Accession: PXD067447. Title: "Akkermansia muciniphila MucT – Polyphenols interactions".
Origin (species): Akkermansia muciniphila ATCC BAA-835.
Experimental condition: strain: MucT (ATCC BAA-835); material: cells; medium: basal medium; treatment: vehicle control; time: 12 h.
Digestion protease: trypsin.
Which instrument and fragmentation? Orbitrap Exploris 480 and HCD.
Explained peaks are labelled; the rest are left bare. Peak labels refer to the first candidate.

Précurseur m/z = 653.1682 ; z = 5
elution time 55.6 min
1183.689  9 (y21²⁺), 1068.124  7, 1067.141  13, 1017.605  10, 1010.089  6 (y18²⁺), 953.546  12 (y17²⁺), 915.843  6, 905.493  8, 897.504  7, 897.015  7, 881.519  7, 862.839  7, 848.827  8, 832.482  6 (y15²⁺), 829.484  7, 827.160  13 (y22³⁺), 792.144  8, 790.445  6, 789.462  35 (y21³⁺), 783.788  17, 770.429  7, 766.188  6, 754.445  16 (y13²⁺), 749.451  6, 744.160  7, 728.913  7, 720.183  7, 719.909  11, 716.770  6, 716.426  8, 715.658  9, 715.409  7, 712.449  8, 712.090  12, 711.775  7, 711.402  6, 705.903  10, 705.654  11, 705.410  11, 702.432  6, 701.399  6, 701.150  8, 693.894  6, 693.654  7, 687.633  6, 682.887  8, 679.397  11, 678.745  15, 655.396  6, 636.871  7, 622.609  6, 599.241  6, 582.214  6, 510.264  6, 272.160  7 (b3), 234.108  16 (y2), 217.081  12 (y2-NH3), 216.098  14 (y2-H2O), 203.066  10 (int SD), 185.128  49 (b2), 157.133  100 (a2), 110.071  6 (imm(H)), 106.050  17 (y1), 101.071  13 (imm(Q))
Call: ALSDGPNQIPLHLLEGVLKRLQSIHQAVQS (90%)
PTMs: none
Monoisotopic mass: 3260.7993 Da
Precursor error: +1.6 ppm
Taxon: Akkermansia muciniphila